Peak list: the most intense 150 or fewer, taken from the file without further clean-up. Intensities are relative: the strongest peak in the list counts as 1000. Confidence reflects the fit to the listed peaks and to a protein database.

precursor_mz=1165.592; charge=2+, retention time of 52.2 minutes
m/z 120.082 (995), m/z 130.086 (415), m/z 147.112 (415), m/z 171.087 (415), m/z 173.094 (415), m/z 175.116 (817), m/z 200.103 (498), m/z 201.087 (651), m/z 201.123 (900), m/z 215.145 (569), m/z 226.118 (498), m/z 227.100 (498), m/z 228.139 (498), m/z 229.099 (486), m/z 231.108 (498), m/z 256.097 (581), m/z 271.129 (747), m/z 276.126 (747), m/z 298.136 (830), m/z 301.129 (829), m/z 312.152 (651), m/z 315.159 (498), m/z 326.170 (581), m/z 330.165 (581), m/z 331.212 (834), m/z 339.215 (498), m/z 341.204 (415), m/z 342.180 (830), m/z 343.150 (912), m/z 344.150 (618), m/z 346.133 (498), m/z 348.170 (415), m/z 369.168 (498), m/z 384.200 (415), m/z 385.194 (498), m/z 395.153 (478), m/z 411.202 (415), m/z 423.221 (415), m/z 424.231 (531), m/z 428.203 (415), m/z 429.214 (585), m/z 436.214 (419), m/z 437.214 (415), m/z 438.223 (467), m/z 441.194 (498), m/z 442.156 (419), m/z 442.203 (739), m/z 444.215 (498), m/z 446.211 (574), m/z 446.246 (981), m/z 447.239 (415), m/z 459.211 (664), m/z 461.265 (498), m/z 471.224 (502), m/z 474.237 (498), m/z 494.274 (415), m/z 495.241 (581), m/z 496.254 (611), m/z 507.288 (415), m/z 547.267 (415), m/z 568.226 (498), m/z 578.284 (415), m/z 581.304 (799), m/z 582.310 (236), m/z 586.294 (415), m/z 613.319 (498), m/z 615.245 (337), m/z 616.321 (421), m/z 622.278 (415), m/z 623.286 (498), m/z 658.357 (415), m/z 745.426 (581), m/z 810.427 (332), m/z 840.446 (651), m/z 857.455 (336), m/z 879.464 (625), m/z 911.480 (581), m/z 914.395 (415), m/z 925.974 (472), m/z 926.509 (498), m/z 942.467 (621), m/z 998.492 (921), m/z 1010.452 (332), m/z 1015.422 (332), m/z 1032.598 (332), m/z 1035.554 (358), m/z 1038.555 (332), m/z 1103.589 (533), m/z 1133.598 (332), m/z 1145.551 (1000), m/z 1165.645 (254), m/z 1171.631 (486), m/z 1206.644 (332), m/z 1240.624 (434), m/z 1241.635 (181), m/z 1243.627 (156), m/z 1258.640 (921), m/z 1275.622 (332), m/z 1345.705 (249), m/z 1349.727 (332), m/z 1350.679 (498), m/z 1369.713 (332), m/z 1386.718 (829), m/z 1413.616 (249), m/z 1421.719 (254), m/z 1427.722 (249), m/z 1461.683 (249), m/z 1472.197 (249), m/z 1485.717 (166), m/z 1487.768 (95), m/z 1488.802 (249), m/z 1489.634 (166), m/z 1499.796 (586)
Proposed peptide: EAIAQFGNLQLFSGSSVSTAFR
Reliability: very likely, 90%
Modifications: none | Elemental formula: C104H160N28O33 | Calculated mass: 2329.1703 Da | Matched intensity: 16% | From protein: Testis expressed 101 (TEX101, G1SZR0) | Protein's organism: Oryctolagus cuniculus | Observed mass: 2329.169 Da | Residues the ladder does not order: E1-A2, I3-N8, S13-V17, T19-F21
Fragment ions:
y11+: 1145.551
imm. F: 120.082
y10+: 998.492
y12+: 1258.640
y13+: 1386.718
y1+: 175.116
y5+: 581.304
b2+: 201.087
y14+: 1499.796
y12-H2O+: 1240.624
a2+: 173.094
y4+: 494.274
y5+ M+1: 582.310
y12-H2O+ M+1: 1241.635

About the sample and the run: Sampled organism(s): Oryctolagus cuniculus cuniculus. The sample: strain: paternal line R; material: spermatozoa. Proteolysis: trypsin. Spectrometer: TripleTOF 5600.